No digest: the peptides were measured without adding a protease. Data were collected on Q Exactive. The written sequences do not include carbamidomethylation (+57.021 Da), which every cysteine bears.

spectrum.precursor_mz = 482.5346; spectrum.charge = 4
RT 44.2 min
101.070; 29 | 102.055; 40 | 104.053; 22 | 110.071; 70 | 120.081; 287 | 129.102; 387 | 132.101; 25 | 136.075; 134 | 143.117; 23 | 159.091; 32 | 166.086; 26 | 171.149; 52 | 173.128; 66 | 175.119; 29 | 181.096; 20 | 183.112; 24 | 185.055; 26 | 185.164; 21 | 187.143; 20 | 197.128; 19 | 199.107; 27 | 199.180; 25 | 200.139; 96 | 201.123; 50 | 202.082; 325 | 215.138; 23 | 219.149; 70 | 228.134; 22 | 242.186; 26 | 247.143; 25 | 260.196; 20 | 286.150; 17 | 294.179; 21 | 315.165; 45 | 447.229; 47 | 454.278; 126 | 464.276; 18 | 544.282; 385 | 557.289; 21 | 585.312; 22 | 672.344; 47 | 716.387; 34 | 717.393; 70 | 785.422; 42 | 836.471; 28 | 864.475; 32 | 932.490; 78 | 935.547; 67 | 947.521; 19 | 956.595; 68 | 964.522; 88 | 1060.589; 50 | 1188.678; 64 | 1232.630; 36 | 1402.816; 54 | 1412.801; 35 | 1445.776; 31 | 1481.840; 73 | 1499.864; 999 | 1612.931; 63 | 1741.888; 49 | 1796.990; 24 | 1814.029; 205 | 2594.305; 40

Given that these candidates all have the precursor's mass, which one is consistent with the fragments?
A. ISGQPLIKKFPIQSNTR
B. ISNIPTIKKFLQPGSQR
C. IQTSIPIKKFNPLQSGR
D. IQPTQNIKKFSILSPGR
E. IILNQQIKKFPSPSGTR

Chosen: B (ISNIPTIKKFLQPGSQR).

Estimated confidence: 0.99
Interpreted peaks: 1499.864 -> y13, 544.282 -> y5, 202.082 -> SN internal, 120.081 -> imm(F), 1814.029 -> y16, 200.139 -> NI-CO internal, 932.490 -> y8, 1481.840 -> y13-H2O, 173.128 -> a2, 1188.678 -> y10, 1612.931 -> y14, 1402.816 -> y12, 201.123 -> b2, 1060.589 -> y9, 672.344 -> y6, 447.229 -> y4, 315.165 -> b3, 785.422 -> y7, 101.070 -> imm(Q), 175.119 -> y1, 199.107 -> PT internal, 242.186 -> IK internal, 1796.990 -> y16-NH3, 183.112 -> b2-H2O, 215.138 -> TI internal, 228.134 -> NI internal, 187.143 -> TI-CO internal, 181.096 -> PT-H2O internal, 197.128 -> TI-H2O internal, 286.150 -> y2-NH3